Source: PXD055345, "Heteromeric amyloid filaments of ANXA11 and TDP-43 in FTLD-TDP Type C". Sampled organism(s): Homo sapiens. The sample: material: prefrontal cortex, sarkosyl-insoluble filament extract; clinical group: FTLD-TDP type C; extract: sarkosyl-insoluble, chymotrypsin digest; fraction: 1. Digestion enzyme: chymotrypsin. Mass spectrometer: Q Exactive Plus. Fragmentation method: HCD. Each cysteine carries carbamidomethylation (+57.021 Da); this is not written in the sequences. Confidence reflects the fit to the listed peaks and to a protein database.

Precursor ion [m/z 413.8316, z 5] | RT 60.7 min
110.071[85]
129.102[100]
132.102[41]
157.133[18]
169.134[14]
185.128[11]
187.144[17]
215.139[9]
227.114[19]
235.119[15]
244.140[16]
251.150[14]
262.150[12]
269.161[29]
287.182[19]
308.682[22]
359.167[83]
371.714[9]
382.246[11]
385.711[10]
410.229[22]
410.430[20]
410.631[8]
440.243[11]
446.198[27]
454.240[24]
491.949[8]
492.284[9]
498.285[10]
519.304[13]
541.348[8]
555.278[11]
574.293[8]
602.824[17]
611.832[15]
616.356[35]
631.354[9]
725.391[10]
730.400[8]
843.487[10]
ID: SRN[+0.9840]SKPVHTTILNPHIHL (0.98)
PTMs: deamidation on N3 | Calculated monoisotopic mass: 2064.1229 Da | Mass error: -0.6 ppm | Share of listed intensity explained: 70% | Taxon: Homo sapiens | Measured neutral mass: 2064.122 Da | Order taken from the database: S1-R2, P6-V7, T9-I11
Peak assignments:
mz,ion
110.071,immonium H
132.102,y1
187.144,internal TI-CO
215.139,internal TI
227.114,b2-NH3
235.119,internal PH
244.140,b2
251.150,y2-H2O
269.161,y2
308.682,y5 2+
359.167,b3
382.246,y3
385.711,b7 2+
410.229,p-H2O 5+
410.430,p-NH3 5+
410.631,p-NH3 5+ M+1
446.198,b4
454.240,b8 2+
519.304,y4
574.293,b5
602.824,b11-H2O 2+
611.832,b11 2+
616.356,y5
725.391,b13 2+
730.400,y6
843.487,y7